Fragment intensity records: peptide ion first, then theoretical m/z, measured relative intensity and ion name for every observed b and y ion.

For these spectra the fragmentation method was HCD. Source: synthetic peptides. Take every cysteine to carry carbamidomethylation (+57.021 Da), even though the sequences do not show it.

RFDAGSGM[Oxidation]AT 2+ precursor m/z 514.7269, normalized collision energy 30
[691.316,100] b7
[838.351,86] b8
[120.066,36] y1
[191.103,32] y2
[419.679,28] b8++
[909.388,20] b9
[634.294,15] b6
[346.162,13] b7++
[419.204,11] b3
[547.262,11] b5
[490.241,7] b4
[274.135,2] b5++
[304.177,2] b2
[317.651,2] b6++
[338.138,2] y3

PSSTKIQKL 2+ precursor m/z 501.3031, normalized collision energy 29
[904.546,100] y8
[435.756,88] b8++
[817.514,70] y7
[185.092,52] b2
[260.197,38] y2
[452.777,38] y8++
[742.409,31] b7
[614.351,10] b6
[409.261,9] y7++
[388.255,7] y3
[629.434,6] y5

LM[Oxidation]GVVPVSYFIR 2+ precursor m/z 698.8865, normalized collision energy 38
[881.488,100] y7
[1136.646,41] y10
[980.556,38] y8
[261.127,25] b2
[318.148,23] b3
[417.217,12] b4
[175.119,11] y1
[685.367,7] y5
[784.435,4] y6
[1079.625,4] y9
[435.271,3] y3
[598.335,3] y4
[288.203,2] y2
[441.248,2] y7++

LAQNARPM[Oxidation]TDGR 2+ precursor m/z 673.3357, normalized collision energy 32
[232.140,100] y2
[1114.531,35] b10
[654.368,9] b6
[692.303,7] y6
[175.119,6] y1
[347.167,4] y3
[185.128,2] b2
[1171.552,2] b11
[313.187,1] b3
[427.230,1] b4
[1033.484,1] y9

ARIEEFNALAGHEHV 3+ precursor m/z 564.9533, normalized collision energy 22
[649.305,100] y6
[466.235,85] b8++
[931.463,68] b8
[578.268,56] y5
[762.389,34] y7
[430.717,30] b7++
[522.777,29] b9++
[788.387,27] b14++
[860.426,24] b7
[381.698,23] y7++
[558.296,19] b10++
[325.156,16] y6++
[599.315,14] b5
[417.217,13] y8++
[746.383,13] b6
[833.426,12] y8
[118.086,11] y1
[521.247,11] y4
[474.238,8] y9++
[1044.547,8] b9
[655.336,6] b12++
[255.145,5] y2
[289.638,5] y5++
[719.857,5] b13++
[384.188,4] y3
[470.272,4] b4
[261.127,3] y4++

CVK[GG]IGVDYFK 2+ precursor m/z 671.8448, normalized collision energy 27
[671.340,100] y5
[728.361,79] y6
[1083.583,66] y8
[841.445,59] y7
[502.244,35] b3
[615.328,34] b4
[260.106,24] b2
[542.295,23] y8++
[294.181,20] y2
[457.245,19] y3
[147.113,16] y1
[572.271,13] y4
[591.830,6] y9++
[886.445,5] b7
[1049.508,5] b8
[1196.577,4] b9

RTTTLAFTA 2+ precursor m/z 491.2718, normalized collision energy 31
[644.373,100] b6
[791.441,81] b7
[191.103,51] y2
[573.336,26] b5
[446.748,16] b8++
[322.690,8] b6++
[460.251,5] b4
[892.489,4] b8
[338.171,3] y3
[287.171,2] b5++
[396.224,2] b7++

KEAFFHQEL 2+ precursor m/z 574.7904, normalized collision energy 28
[509.243,100] b8++
[760.378,69] b6
[444.722,50] b7++
[891.436,50] y7
[1020.479,50] y8
[526.262,33] y4
[389.203,26] y3
[888.436,21] b7
[673.330,20] y5
[623.319,15] b5
[132.102,14] y1
[820.399,14] y6
[258.145,9] b2
[476.250,9] b4
[380.692,7] b6++
[329.182,6] b3
[1017.479,6] b8
[261.145,5] y2

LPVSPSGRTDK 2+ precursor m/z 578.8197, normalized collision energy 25
[522.278,100] y10++
[760.395,52] y7
[847.427,46] y8
[946.495,24] y9
[397.245,21] b4
[211.144,19] b2
[310.213,16] b3
[505.767,11] b10++
[473.751,10] y9++
[380.701,5] y7++
[424.217,5] y8++
[1010.527,5] b10
[147.113,4] y1
[663.342,3] y6
[1043.548,3] y10
[576.310,2] y5

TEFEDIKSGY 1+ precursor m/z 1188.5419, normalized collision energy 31
[454.230,100] y4
[622.235,92] b5
[231.098,60] b2
[567.314,33] y5
[378.166,31] b3
[950.447,31] b8
[735.320,25] b6
[507.209,19] b4
[1007.468,12] b9
[958.452,8] y8

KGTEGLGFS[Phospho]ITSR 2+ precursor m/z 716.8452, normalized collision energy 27
[586.320,100] b6
[416.214,88] b4
[476.283,75] y4
[363.199,72] y3
[1017.477,69] y9
[175.119,66] y1
[847.371,58] y7
[262.151,54] y2
[1304.588,46] y12
[186.124,36] b2
[790.409,24] b8
[287.171,21] b3